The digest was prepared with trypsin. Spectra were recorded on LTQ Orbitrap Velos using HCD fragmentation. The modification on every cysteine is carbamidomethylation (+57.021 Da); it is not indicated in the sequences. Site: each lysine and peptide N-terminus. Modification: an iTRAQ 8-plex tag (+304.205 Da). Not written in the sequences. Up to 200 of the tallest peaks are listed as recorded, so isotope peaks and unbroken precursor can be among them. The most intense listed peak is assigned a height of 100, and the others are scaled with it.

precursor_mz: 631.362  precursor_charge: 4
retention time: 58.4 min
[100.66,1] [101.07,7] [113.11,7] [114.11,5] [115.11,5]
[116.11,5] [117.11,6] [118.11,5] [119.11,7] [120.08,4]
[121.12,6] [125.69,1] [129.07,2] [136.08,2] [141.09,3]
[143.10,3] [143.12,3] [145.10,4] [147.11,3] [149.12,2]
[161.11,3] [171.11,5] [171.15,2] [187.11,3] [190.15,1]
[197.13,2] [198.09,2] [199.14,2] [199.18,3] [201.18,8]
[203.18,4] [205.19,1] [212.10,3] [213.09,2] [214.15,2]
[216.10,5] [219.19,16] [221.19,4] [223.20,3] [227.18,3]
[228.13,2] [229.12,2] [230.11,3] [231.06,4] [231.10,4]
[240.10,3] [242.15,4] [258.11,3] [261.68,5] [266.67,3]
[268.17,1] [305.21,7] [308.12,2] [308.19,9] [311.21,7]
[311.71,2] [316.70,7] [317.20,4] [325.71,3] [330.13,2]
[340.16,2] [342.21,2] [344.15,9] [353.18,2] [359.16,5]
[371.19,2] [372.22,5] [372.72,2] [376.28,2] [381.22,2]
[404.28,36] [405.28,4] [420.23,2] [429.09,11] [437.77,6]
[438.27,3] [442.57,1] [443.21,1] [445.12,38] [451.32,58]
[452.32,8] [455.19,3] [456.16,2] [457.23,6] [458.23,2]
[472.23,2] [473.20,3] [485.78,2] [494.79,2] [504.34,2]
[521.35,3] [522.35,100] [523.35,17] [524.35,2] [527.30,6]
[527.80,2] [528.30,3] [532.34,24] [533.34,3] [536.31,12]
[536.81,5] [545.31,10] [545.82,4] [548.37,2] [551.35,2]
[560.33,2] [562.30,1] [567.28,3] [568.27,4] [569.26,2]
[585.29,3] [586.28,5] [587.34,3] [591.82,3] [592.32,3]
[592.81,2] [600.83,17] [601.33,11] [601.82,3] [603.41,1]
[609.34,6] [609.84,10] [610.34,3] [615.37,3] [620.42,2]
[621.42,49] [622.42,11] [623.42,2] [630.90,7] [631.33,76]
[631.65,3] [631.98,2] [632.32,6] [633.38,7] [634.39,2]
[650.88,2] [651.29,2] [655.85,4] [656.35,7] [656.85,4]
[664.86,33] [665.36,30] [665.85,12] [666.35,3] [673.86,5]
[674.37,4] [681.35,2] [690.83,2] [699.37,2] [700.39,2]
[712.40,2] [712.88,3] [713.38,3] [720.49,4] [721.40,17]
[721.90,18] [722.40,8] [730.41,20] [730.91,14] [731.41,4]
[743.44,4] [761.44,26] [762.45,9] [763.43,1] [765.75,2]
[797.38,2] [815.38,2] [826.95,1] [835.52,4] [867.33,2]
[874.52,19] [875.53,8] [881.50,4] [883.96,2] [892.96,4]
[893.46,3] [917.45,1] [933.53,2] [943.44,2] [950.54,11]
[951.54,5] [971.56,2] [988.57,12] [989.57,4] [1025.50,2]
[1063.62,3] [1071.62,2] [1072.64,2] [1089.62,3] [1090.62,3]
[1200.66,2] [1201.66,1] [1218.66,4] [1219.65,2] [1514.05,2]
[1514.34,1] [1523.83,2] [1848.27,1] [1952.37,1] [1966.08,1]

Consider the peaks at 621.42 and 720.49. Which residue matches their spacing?
For a gap of 99.07, the match is valine (V), with residue mass 99.07.

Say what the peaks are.
101.07  Q immonium
113.11  reporter
114.11  reporter
115.11  reporter
116.11  reporter
117.11  reporter
118.11  reporter
119.11  reporter
121.12  reporter
143.12  int VA-CO
171.11  int VA
171.15  int VV-CO
198.09  int NT-H2O
199.14  int VV
199.18  int LI-CO
212.10  int QT-H2O
213.09  int TE-H2O
214.15  int QL-CO
216.10  int NT
227.18  int LI
228.13  int LN
229.12  int ID
230.11  int QT
231.06  int DD
231.10  int TE
240.10  int EQ-H2O
242.15  int QL
258.11  int EQ
261.68  y2++
305.21  cleaved tag
311.21  y3++
311.71  y3++ 13C
330.13  int DDV
342.21  int LID
344.15  int IDD
353.18  int EQL-H2O
359.16  int TEQ
371.19  int EQL
376.28  a1
404.28  b1
405.28  b1 13C
443.21  int IDDV
451.32  y1
452.32  y1 13C
457.23  int LIDD
458.23  int LNTE
472.23  int TEQL
473.20  int NTEQ
504.34  a2
522.35  y2
523.35  y2 13C
524.35  y2 13C2
532.34  b2
533.34  b2 13C
603.41  y3-H2O
615.37  b3-H2O
621.42  y3
622.42  y3 13C
623.42  y3 13C2
633.38  b3
634.39  b3 13C
720.49  y4
743.44  b4-H2O
761.44  b4
762.45  b4 13C
835.52  y5
874.52  b5
875.53  b5 13C
881.50  y13++
950.54  y6
951.54  y6 13C
988.57  b6
989.57  b6 13C
1063.62  y7
1071.62  b7-H2O
1089.62  b7
1090.62  b7 13C
1200.66  b8-H2O
1201.66  b8-H2O 13C
1218.66  b8
1219.65  b8 13C

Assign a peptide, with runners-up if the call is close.
1) VQTQLNTEQLIDDVVAK | almost certain, 99%

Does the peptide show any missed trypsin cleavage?
Missed cleavages: none.

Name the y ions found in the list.
y1, y2, y3, y4, y5, y6, y7 and y13.

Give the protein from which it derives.
UAP56-interacting factor (Fyttd1, Q7TQ84, Rattus norvegicus), residues 198 to 214 (not unique: other genes encoding it, 1).